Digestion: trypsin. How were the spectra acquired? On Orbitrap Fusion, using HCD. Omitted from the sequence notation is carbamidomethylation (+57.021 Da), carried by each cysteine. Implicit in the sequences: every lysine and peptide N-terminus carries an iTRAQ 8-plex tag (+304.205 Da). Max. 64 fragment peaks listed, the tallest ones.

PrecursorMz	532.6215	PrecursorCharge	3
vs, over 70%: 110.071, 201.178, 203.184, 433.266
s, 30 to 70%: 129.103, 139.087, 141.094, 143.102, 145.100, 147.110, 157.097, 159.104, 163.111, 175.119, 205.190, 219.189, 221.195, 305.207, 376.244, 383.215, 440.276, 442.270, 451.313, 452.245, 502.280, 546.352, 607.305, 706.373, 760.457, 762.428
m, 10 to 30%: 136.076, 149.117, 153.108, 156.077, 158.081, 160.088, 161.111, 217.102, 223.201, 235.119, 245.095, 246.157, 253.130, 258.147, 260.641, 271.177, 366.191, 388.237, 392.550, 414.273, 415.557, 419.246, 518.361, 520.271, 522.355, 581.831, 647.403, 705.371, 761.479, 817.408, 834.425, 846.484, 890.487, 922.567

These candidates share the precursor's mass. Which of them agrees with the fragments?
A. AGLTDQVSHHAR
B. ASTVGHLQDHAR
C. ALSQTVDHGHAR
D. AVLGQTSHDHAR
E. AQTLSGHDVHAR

The answer is AGLTDQVSHHAR, option A.

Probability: 99%
Identified fragments: 110.071 (imm(H)) | 433.266 (b2+) | 607.305 (y5+) | 175.119 (y1+) | 376.244 (b1+) | 383.215 (y3+) | 762.428 (b5+) | 546.352 (b3+) | 706.373 (y6+) | 520.271 (y4+) | 366.191 (y3-NH3+) | 817.408 (y7-NH3+) | 246.157 (y2+) | 890.487 (b6+) | 518.361 (a3+) | 834.425 (y7+) | 647.403 (b4+) | 260.641 (y4++)